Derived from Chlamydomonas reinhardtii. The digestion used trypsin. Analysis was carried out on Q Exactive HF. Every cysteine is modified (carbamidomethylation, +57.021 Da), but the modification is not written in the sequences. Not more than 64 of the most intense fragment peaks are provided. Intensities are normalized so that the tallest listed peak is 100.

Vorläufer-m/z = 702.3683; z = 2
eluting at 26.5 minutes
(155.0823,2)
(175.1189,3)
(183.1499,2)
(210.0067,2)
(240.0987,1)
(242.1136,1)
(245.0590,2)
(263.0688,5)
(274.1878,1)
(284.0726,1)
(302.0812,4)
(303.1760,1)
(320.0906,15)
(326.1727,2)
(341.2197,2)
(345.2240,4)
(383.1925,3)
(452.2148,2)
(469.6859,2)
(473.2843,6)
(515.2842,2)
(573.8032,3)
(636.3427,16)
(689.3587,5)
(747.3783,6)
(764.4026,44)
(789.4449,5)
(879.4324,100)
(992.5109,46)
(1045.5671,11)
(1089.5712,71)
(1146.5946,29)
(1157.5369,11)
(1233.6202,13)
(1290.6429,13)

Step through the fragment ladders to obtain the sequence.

Converting the precursor at m/z 702.3683 (2+) to neutral mass gives 1402.722 Da.

From the C-terminus, the y series, with water plus one proton (19.018) as its origin:
y1 175.1189: +156.1011 = R
y2 274.1878: +99.0689 = V
y3 345.2240: +71.0362 = A
y4 473.2843: +128.0603 = Q
y5 636.3427: +163.0584 = Y
y6 764.4026: +128.0599 = Q
y7 879.4324: +115.0298 = D
y8 992.5109: +113.0785 = L/I
y9 1089.5712: +97.0603 = P
y10 1146.5946: +57.0234 = G
y11 1233.6202: +87.0256 = S
y12 1290.6429: +57.0227 = G
Difference between MH+ and the last y ion: 113.09 = L/I

The match is LGSGPLDQYQAVR (calculated mass 1402.720 Da). These steps cannot tell L from I.

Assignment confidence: 0.99
Peak identities: 155.08: int GP | 175.12: y1 | 242.11: int SGP | 274.19: y2 | 326.17: int PLD | 345.22: y3 | 383.19: int GPLD | 473.28: y4 | 573.80: y10++ | 636.34: y5 | 747.38: y6-NH3 | 764.40: y6 | 879.43: y7 | 992.51: y8 | 1089.57: y9 | 1146.59: y10 | 1233.62: y11 | 1290.64: y12